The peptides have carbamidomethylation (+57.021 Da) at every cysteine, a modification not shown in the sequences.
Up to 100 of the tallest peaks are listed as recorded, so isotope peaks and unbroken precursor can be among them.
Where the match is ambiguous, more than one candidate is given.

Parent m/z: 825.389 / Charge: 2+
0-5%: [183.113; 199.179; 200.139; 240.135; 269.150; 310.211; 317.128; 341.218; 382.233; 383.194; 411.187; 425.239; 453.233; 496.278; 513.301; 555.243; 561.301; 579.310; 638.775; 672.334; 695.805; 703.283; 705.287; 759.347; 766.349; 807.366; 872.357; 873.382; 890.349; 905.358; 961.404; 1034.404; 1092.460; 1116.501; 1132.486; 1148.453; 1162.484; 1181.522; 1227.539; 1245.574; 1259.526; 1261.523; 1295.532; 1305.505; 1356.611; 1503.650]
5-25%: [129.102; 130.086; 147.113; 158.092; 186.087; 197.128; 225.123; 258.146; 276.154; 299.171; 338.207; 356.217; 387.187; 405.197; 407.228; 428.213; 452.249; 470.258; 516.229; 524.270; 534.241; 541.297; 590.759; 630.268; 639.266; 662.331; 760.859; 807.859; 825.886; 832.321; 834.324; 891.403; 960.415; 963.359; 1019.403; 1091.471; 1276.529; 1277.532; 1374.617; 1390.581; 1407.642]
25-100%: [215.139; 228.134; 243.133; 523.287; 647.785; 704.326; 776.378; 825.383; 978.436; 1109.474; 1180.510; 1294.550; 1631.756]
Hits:
#1 ELLNAMSDNKEEEK	0.99
Modifications: none | Calculated monoisotopic mass: 1648.7614 Da | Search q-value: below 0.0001 | Protein match: Uncharacterized protein (SMACR_09066, A0A8S9A332) | Observed mass: 1648.763 Da
Fragment annotation: 129.102 = y1-H2O | 130.086 = y1-NH3 | 147.113 = y1 | 158.092 = internal NA-CO | 186.087 = internal NA | 200.139 = internal LN-CO | 215.139 = a2 | 225.123 = b2-H2O | 228.134 = internal LN | 243.133 = b2 | 258.146 = y2-H2O | 276.154 = y2 | 299.171 = internal LNA | 317.128 = internal NAM | 338.207 = b3-H2O | 341.218 = internal LLN | 356.217 = b3 | 387.187 = y3-H2O | 405.197 = y3 | 452.249 = b4-H2O | 453.233 = b4-NH3 | 470.258 = b4 | 513.301 = a5 | 516.229 = y4-H2O | 523.287 = b5-H2O | 524.270 = b5-NH3 | 534.241 = y4 | 541.297 = b5 | 555.243 = y9++ | 590.759 = y10++ | 638.775 = y11-H2O++ | 639.266 = y11-NH3++ | 647.785 = y11++ | 662.331 = y5 | 672.334 = b6 | 695.805 = y12-NH3++ | 704.326 = y12++ | 759.347 = y6-NH3 | 760.859 = y13++ | 776.378 = y6 | 825.383 = precursor++ | 825.886 = precursor++ iso1 | 873.382 = y7-H2O | 891.403 = y7 | 960.415 = y8-H2O | 961.404 = y8-NH3 | 978.436 = y8 | 1091.471 = y9-H2O | 1092.460 = y9-NH3 | 1109.474 = y9 | 1180.510 = y10 | 1181.522 = y10 iso1 | 1245.574 = b11 | 1276.529 = y11-H2O | 1277.532 = y11-H2O iso1 | 1294.550 = y11 | 1356.611 = b12-H2O | 1374.617 = b12 | 1407.642 = y12 | 1503.650 = b13

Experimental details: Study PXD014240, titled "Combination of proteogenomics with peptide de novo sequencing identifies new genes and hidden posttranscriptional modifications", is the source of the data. The sample under study is from Sordaria macrospora. The sample: strain: R19027 (wild type); genotype: wild type; genome: PRJNA391581; material: mycelium; time: 7 days; medium: BMM liquid medium; method: trypsin digestion, pH 8. The peptides come from proteins digested with trypsin.